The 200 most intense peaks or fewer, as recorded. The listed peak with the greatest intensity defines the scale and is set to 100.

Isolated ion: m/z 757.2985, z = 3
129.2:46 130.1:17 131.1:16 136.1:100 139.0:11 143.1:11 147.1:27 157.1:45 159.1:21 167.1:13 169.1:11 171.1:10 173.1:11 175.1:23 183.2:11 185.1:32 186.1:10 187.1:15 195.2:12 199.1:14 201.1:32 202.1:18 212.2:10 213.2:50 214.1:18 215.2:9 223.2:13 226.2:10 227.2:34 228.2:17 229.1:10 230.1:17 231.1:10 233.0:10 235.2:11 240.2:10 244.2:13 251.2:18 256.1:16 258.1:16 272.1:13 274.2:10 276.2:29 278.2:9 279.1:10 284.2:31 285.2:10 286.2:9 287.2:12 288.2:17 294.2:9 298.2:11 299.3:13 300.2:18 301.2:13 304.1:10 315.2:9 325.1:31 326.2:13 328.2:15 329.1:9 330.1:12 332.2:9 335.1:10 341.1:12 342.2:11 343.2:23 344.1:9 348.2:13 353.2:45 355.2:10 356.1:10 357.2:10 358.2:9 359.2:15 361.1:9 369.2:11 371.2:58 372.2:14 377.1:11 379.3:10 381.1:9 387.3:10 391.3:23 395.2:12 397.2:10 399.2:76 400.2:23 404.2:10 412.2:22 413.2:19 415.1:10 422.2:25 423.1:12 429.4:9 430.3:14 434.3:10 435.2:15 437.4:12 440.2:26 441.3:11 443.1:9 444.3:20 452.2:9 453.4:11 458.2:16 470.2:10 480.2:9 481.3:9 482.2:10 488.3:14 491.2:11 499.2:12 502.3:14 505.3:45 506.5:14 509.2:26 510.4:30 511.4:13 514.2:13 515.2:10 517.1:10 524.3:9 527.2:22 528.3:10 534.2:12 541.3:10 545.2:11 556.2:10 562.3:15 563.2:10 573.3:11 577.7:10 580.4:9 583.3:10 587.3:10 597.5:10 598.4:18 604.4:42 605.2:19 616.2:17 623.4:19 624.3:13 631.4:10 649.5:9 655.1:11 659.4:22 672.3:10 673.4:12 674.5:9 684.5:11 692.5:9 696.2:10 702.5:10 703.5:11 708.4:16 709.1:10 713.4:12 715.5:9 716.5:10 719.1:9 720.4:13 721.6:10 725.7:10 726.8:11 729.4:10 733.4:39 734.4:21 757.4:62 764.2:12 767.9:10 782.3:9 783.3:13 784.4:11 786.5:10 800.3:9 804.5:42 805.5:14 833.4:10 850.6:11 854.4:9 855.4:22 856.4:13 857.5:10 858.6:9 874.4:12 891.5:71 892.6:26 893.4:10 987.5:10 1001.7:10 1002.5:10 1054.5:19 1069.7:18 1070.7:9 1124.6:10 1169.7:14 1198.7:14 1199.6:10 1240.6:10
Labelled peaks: 147.1: y1; 276.2: y2; 391.3: y3; 505.3: y4; 604.4: y5; 733.4: y6; 804.5: y7; 891.5: y8; 1054.5: y9; 1240.6: y11; 726.8: y13++; 227.2: b2; 284.2: b3; 371.2: b4; 458.2: b5; 545.2: b6; 616.2: b7; 129.2: y1-H2O; 353.2: b4-H2O; 440.2: b5-H2O; 527.2: b6-H2O; 800.3: b9-H2O; 199.1: a2; 136.1: Imm-Y; 372.2: b4 M+1; 441.3: b5-H2O M+1; 506.5: y4 M+1; 605.2: y5 M+1; 734.4: y6 M+1; 805.5: y7 M+1; 892.6: y8 M+1
Rank 1: (-17.03)-QDGSSSASDPDADYSAEVNDEK [confident]
Error: -1.8 ppm | Matched intensity: 28% | Bond coverage: 17 of 21 | From protein: Ankyrin-2 (Ank2, Q8C8R3) | Taxon: Mus musculus | Observed mass: 2268.874 Da

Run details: Sample from Mus musculus. Note that the instrument was Orbitrap Fusion Lumos. Fragment m/z values are accurate only to about 0.5.